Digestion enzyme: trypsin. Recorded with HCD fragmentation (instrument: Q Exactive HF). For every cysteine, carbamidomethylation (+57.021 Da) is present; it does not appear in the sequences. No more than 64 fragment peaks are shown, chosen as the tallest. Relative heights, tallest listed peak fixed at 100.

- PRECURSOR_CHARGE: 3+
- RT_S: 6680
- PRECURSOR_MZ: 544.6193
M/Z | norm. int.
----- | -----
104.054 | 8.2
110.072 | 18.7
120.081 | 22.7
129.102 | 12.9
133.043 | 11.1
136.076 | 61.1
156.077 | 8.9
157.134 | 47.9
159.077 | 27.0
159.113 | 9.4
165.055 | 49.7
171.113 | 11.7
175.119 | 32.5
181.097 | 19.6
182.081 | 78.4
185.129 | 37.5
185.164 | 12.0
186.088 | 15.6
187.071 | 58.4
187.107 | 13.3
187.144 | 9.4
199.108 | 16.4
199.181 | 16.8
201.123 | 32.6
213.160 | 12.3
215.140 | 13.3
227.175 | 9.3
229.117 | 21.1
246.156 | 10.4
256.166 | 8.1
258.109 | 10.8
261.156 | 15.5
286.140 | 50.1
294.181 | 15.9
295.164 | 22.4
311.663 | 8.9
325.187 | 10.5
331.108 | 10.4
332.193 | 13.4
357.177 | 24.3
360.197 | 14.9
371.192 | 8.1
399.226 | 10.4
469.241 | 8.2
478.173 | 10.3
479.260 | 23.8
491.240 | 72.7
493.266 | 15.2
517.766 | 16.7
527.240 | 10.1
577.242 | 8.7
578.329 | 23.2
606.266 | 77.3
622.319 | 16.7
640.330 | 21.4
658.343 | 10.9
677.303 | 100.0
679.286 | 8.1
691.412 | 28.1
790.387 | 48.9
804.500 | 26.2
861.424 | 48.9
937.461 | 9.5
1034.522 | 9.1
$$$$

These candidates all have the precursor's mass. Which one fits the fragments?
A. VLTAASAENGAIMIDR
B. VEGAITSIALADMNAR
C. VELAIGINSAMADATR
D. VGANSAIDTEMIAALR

B, which is VEGAITSIALADMNAR.

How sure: high
Fragment ions: M immonium = 104.054; y1 = 175.119; a2 = 201.123; b2 = 229.117; y2 = 246.156; ALA internal = 256.166; EGA internal = 258.109; b3 = 286.140; b4 = 357.177; y3 = 360.197; EGAI internal = 371.192; y4 = 491.240; y5 = 606.266; b7-H2O = 640.330; b7 = 658.343; y6 = 677.303; y7 = 790.387; y8 = 861.424
Further peaks fit a co-eluting peptide: DAVLLVFANK, charge 2, m/z 545.32; its peaks: b2 = 187.071; y2 = 261.156; y3 = 332.193; b4 = 399.226; y4 = 479.260; y5 = 578.329; y6 = 691.412; y7 = 804.500